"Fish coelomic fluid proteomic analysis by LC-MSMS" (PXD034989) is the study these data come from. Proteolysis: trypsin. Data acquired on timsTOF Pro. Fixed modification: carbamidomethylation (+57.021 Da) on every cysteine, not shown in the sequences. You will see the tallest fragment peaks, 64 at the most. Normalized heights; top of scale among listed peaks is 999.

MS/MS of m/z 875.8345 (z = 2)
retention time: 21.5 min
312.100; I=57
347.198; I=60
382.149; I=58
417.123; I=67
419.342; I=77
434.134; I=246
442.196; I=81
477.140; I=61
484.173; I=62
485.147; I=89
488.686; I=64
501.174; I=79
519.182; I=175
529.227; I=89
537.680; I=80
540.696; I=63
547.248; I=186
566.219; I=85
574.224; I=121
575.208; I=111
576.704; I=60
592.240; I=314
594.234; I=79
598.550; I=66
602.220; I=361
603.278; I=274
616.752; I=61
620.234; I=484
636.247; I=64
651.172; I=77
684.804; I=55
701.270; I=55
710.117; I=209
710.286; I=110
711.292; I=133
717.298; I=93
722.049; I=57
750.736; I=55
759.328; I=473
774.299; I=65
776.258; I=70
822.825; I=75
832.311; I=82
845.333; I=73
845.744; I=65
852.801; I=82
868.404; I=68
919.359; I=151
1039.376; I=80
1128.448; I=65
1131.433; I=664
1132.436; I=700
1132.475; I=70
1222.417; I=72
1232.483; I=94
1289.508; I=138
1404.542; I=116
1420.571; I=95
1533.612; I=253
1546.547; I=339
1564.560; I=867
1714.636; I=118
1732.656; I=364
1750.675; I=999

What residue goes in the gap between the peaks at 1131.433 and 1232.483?
Gap: 101.050 | Match: threonine (T) | Residue mass: 101.048

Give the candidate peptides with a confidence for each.
1. SVCDGTPDCPDGADER - very high

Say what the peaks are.
434.13  internal-CDGT
501.17  b5-H2O+
519.18  b5+
529.23  y5-H2O+
547.25  y5+
566.22  y10++
592.24  a6+
602.22  b6-H2O+
616.75  y11++
620.23  b6+
636.25  y12-H2O++
717.30  b7+
759.33  y7+
832.31  b8+
919.36  y8+
1131.43  y10+
1132.44  y10+ isotope
1232.48  y11+
1289.51  y12+
1404.54  y13+
1546.55  y14-H2O+
1564.56  y14+
1750.68  precursor+

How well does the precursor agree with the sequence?
Calculated m/z 875.8358 implies an error of -1.5 ppm.

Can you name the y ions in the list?
y5, y7, y8, y10, y11, y12, y13 and y14.

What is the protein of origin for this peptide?
Very low-density lipoprotein receptor (A0A8C1YB53, Cyprinus carpio), residues 152 to 167 (other genes whose proteins hold it: 4).

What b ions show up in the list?
b5, b6, b7 and b8.